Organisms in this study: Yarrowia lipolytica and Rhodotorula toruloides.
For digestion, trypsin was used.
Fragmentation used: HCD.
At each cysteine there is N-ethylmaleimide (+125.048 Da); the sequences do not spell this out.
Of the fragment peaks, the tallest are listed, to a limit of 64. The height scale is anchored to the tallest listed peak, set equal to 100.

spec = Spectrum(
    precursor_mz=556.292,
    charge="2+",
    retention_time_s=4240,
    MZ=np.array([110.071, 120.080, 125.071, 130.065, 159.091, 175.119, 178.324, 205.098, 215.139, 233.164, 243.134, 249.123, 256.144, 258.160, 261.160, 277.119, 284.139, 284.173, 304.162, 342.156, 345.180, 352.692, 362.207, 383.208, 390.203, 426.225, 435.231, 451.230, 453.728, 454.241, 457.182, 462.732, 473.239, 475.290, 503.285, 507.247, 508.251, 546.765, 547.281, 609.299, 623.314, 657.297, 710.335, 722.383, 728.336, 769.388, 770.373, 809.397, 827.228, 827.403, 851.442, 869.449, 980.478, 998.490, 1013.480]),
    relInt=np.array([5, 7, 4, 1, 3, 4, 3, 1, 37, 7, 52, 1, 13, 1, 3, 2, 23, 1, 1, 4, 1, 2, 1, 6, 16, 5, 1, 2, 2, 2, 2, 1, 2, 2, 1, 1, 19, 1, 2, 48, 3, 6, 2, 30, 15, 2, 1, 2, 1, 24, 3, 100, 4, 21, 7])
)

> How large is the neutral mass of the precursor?
1110.569 Da [(m/z − 1.00728) × 2].

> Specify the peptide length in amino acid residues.
The peptide is 9 residues long.

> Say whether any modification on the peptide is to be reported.
The answer is no.

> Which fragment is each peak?
  120.080 immonium F
  175.119 y1
  205.098 int(GF)
  215.139 a2
  233.164 int(FL-CO)
  243.134 b2
  249.123 int(EF-CO)
  261.160 int(FL)
  277.119 int(EF)
  304.162 y2
  352.692 y6-H2O^2
  362.207 a3
  390.203 b3
  426.225 y7-H2O^2
  435.231 y7^2
  451.230 y3
  475.290 a4
  503.285 b4
  508.251 y4
  609.299 y5
  722.383 y6
  851.442 y7-H2O
  869.449 y7
  980.478 y8-H2O
  998.490 y8

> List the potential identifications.
IEFLTGFER [very strong]

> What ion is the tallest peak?
The ion observed at m/z 869.449 is y7. It represents the last 7 residues (FLTGFER), charge 1+.

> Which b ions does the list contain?
b2, b3 and b4.

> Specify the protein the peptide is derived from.
leucine--tRNA ligase (Rt10032_c11g4397, A0A511KJ46, Rhodotorula toruloides), residues 102 to 110; it is shared, with other genes numbering 2.

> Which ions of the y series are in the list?
y1, y2, y3, y4, y5, y6, y7 and y8.